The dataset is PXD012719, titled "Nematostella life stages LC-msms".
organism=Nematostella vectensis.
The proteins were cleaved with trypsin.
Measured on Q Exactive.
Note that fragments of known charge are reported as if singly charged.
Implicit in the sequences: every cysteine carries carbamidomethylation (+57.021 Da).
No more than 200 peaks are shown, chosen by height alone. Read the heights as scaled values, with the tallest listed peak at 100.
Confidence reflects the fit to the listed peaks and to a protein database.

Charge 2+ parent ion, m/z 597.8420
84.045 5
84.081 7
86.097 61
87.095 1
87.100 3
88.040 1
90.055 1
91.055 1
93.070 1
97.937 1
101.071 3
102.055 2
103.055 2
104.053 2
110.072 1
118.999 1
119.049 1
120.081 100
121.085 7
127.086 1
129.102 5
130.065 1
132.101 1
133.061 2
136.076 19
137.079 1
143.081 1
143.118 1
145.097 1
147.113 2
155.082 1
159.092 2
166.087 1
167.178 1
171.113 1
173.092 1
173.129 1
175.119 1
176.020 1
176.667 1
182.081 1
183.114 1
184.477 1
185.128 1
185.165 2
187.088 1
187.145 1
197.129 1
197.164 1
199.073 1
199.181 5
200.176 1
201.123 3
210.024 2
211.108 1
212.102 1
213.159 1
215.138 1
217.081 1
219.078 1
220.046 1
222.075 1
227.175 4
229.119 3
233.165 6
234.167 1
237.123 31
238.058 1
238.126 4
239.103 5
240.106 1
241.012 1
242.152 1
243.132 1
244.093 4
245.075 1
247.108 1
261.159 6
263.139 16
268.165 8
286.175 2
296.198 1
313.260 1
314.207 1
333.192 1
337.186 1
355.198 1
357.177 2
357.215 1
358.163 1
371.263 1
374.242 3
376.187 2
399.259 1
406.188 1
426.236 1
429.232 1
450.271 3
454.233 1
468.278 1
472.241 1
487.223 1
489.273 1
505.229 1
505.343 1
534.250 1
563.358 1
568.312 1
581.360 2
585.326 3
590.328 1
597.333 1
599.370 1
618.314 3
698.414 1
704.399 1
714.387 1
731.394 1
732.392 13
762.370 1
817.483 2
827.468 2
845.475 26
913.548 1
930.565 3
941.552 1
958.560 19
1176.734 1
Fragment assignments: Imm-F = 120.08 | Imm-L/I = 86.10 | y2 = 237.12 | b7 = 845.48 | b8 = 958.56 | b6 = 732.39 | Imm-F isotope = 121.09 | Imm-K-NH3 = 84.08 | internal LF-CO = 233.17 | internal LF = 261.16 | Imm-E-H2O = 84.05 | internal LL-CO = 199.18 | internal LL = 227.18 | y2 isotope = 238.13 | b5 = 585.33 | internal VE = 229.12 | internal VE-CO = 201.12 | Imm-L/I isotope = 87.10 | internal LFL = 374.24 | a8 = 930.57 | a7 = 817.48 | internal DLF = 376.19 | Imm-E = 102.06 | b7-H2O = 827.47 | a6 = 704.40 | internal EDLF = 505.23 | b4 = 472.24 | internal DLFL = 489.27 | b6-H2O = 714.39 | Imm-D = 88.04 | internal ED = 245.08 | internal EDL = 358.16 | b3 = 357.22 | y1 = 90.06 | b4-H2O = 454.23 | internal LF-CO isotope = 234.17 | internal VE-H2O = 211.11 | internal ED-CO = 217.08 | a2 = 200.18
Candidates, best first:
- KVEDLFLLFA (0.70)
- something else (0.30)
Neutral mass: 1193.669 Da